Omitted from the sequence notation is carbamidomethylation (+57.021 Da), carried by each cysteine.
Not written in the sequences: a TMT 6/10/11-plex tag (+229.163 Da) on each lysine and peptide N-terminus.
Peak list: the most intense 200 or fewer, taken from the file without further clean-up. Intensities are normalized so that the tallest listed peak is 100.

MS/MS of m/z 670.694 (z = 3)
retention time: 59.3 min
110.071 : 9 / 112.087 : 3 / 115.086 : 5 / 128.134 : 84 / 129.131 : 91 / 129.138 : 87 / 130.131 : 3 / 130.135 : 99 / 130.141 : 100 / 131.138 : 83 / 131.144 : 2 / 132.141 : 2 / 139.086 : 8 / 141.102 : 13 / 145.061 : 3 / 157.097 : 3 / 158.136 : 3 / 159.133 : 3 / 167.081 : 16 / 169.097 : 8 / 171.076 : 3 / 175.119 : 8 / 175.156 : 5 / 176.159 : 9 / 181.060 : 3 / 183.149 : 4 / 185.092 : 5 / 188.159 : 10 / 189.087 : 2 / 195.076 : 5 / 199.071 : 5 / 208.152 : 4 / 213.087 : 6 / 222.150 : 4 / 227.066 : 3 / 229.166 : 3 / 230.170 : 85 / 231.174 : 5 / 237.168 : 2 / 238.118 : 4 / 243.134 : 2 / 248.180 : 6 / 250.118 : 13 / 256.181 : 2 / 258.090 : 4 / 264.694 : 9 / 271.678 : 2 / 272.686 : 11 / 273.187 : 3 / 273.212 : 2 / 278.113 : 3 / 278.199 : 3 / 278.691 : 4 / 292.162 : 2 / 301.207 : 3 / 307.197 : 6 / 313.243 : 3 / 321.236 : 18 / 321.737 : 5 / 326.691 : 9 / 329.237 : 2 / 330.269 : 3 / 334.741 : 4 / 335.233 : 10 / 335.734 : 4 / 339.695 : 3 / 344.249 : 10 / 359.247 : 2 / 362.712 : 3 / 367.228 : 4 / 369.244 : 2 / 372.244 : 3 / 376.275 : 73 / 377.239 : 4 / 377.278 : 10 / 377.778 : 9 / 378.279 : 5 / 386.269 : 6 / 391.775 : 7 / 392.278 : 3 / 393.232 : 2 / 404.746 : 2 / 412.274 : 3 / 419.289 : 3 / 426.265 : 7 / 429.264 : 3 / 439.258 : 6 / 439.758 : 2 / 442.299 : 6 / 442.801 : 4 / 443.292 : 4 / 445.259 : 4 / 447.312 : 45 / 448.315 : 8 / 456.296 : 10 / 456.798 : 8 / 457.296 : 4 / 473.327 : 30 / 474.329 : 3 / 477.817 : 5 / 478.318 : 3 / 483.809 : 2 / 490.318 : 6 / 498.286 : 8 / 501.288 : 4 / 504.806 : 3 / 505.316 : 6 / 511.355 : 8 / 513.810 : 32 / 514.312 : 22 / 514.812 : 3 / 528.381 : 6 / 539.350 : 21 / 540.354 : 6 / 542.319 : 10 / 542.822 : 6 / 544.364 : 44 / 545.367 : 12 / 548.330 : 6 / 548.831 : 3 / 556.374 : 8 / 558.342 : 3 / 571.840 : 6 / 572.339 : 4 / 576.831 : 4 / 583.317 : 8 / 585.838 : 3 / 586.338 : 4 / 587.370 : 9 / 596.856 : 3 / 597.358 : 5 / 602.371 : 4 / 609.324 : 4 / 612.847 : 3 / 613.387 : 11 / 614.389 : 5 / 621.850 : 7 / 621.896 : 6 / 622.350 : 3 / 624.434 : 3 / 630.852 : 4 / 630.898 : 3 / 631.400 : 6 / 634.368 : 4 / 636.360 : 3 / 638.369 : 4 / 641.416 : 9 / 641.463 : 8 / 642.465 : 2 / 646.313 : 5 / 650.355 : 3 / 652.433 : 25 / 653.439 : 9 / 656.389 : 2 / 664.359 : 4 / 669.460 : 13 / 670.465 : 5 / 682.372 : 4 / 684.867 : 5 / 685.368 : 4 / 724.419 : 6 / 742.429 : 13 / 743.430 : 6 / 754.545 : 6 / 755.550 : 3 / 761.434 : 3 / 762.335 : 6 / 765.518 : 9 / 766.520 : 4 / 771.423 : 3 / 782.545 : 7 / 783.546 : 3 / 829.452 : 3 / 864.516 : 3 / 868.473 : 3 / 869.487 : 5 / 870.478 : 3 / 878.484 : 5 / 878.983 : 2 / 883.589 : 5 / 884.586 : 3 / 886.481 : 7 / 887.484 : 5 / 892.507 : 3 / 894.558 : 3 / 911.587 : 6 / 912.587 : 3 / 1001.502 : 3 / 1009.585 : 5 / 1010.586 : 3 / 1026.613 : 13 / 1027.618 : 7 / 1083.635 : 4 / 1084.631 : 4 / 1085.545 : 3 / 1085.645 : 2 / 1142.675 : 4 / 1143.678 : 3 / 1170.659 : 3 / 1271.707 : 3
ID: RGILLEDGS[+79.9663]ESPAK
Confidence in the match: weak
Runners-up: RGILLEDGSES[+79.9663]PAK - weak
Same sequence; the site is what is uncertain.
Source protein: Retinoblastoma-like protein 2 (RBL2, Q08999)
Location: 1102-1115
Taxon: Homo sapiens
Annotation under the best match: y1 = 376.28, y2 = 447.31, y3 = 544.36, y3 2+ = 272.69, y4 = 631.40, b1 = 386.27, b2 = 443.29, b2 2+ = 222.15, b3 = 556.37, b3 2+ = 278.69, b4 2+ = 335.23, b5 = 782.55, b5 2+ = 391.78, b6 = 911.59, b6 2+ = 456.30, b7 = 1026.61, b7 2+ = 513.81, b8 = 1083.64, b8 2+ = 542.32, y1-NH3 = 359.25, y4-H2O = 613.39, y4-H2O 2+ = 307.20, y5-H2O = 742.43, y6-H3PO4 = 829.45, y7-H3PO4 = 886.48, y8-H3PO4 = 1001.50, b2-NH3 = 426.27, b3-NH3 = 539.35, b4-NH3 = 652.43, b5-NH3 = 765.52, b6-NH3 = 894.56, b7-NH3 = 1009.59, b7-H2O 2+ = 504.81, b9-H3PO4 2+ = 576.83, b11-H3PO4 2+ = 684.87, a3 = 528.38, a5 = 754.55, a6 = 883.59, int. PA-CO = 141.10, int. SP-CO = 157.10, int. SP-H2O = 167.08, int. PA = 169.10, int. SP = 185.09, int. LE = 243.13, immonium R-NH3 = 112.09, intact tag = 230.17, reporter = 128.13, reporter = 129.13, reporter = 129.14, reporter = 130.13, reporter = 130.14, reporter = 130.14, reporter = 131.14, reporter = 131.14, reporter iso1 = 132.14, intact tag iso1 = 231.17, y3 2+ iso1 = 273.19, b4 2+ iso1 = 335.73, y1 iso1 = 377.28, y1 iso2 = 378.28, b5 2+ iso1 = 392.28, y2 iso1 = 448.32, b6 2+ iso1 = 456.80, b6 2+ iso2 = 457.30, b7 2+ iso1 = 514.31, b7 2+ iso2 = 514.81, b3-NH3 iso1 = 540.35, b8 2+ iso1 = 542.82, y3 iso1 = 545.37, y4-H2O iso1 = 614.39, b4-NH3 iso1 = 653.44, b11-H3PO4 2+ iso1 = 685.37, y5-H2O iso1 = 743.43, a5 iso1 = 755.55, b5-NH3 iso1 = 766.52, b5 iso1 = 783.55, a6 iso1 = 884.59, y7-H3PO4 iso1 = 887.48, b6 iso1 = 912.59, b7-NH3 iso1 = 1010.59, b7 iso1 = 1027.62, b8 iso1 = 1084.63

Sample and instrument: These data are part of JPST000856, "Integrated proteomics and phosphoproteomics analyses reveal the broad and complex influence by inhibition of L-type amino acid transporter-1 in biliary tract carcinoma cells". Sample source (organism): Homo sapiens. The proteins had been digested by trypsin. Note that the instrument was Q Exactive.